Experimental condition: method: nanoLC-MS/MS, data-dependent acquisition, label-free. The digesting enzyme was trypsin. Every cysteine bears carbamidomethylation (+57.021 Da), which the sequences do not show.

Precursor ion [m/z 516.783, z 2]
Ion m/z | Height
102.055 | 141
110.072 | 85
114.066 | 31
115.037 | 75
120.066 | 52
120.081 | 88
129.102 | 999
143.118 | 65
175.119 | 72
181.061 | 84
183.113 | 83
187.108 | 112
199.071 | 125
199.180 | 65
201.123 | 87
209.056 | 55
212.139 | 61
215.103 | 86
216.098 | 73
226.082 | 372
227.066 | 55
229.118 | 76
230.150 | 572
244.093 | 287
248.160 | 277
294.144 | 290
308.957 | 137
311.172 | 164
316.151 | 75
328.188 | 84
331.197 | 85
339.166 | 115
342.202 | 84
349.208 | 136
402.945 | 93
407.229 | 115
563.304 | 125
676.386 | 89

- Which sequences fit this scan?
  ENIIDVTKT
Assignment confidence: very strong, 99%
Other contenders: -

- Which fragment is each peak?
  102.055 a1, 120.066 y1, 183.113 internal-VT-H2O, 187.108 internal-DV-CO, 201.123 internal-VT, 215.103 internal-DV, 216.098 a2, 226.082 b2-H2O, 227.066 b2-NH3, 229.118 internal-ID, 230.150 y2-H2O, 244.093 b2, 248.160 y2, 316.151 internal-DVT, 328.188 internal-IDV, 331.197 y3-H2O, 339.166 b3-H2O, 342.202 internal-IID, 349.208 y3, 563.304 y5, 676.386 y6

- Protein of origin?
  Lipocalin/cytosolic fatty-acid binding domain-containing protein (LOC120102889, A0A8I6A7F8), residues 165 to 173 (not unique: other genes encoding it, 2).